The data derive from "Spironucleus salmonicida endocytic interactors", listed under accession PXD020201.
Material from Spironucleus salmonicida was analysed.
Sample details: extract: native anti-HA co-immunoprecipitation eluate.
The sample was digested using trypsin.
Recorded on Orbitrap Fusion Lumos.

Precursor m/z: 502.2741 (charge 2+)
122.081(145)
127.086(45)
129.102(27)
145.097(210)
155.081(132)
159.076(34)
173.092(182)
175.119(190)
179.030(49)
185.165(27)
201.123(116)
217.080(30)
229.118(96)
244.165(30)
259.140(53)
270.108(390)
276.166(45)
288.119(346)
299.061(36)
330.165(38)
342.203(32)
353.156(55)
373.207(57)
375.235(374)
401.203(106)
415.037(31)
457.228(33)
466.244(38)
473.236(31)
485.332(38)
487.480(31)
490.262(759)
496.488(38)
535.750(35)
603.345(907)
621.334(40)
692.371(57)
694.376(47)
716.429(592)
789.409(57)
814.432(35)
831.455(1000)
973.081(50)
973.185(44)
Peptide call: ATDLLDVTR
ID confidence: confident, 99%
Other possibilities: none
Modified residues: none | Chemical formula: C42H74N12O16 | Error: -0.9 ppm | Bond coverage: 7 of 8 | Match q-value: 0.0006 | Protein: MSP domain-containing protein (SS50377_12295, V6LSL1) | Protein positions: 430-438 | Protein's organism: Spironucleus salmonicida | Neutral mass: 1002.534 Da
Marked peaks:
145.097 a2
155.081 b2-H2O
173.092 b2
175.119 y1
201.123 internal-VT
217.080 internal-TD
229.118 internal-DL
259.140 y2-NH3
270.108 b3-H2O
276.166 y2
288.119 b3
330.165 internal-TDL
342.203 internal-DLL
373.207 a4
375.235 y3
401.203 b4
457.228 internal-DLLD
473.236 y4-NH3
490.262 y4
603.345 y5
716.429 y6
814.432 y7-NH3
831.455 y7